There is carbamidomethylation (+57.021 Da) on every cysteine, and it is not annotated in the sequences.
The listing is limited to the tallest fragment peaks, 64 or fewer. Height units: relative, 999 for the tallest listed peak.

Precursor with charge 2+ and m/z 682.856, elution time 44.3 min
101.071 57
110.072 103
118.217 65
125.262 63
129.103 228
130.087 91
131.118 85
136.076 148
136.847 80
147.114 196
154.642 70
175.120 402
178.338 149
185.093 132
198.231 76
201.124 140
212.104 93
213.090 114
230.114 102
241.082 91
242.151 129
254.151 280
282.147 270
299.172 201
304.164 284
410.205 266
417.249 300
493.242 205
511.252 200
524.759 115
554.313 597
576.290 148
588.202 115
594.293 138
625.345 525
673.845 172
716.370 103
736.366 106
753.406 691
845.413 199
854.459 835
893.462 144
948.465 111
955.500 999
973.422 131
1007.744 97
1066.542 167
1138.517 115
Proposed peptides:
  (pyro)-QGLQTTQAHLER (99%)
Modifications: cyclisation to pyroglutamate on the N-terminus | Molecular formula: C57H93N19O20 | Intensity explained: 70% | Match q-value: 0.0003 | From protein: GTPase-activating protein and VPS9 domain-containing protein 1 (GAPVD1, Q14C86) | Residues: 1222-1233 | Neutral mass: 1363.697 Da | Residues the ladder does not order: Q1-L3
Fragment ions:
y1 +R	175.12
y2 +E	304.16
y3 +L	417.25
y4 +H	554.31
y5 +A	625.35
y6 +Q	753.41
y7 +T	854.46
y8 +T	955.50
b3 +(pyro)-QGL	282.15
b4 +Q	410.21
b5 +T	511.25
b9	948.47
y9-NH3	1066.54
b5-H2O	493.24
b6-H2O	594.29
a3	254.15
precursor-H2O++	673.85
internal-QT-H2O	212.10
internal-QT	230.11
internal-LQ	242.15
internal-GLQ	299.17
Imm-Q	101.07
Imm-H	110.07

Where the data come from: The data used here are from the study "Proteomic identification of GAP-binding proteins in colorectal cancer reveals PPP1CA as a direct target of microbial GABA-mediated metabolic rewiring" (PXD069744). Source organism: Homo sapiens. Conditions of this sample: strain: RKO; material: cell lysate; health: colorectal cancer; treatment: vehicle (DMSO). Digestion protease: trypsin. Instrument and fragmentation method: Orbitrap Fusion Lumos, HCD.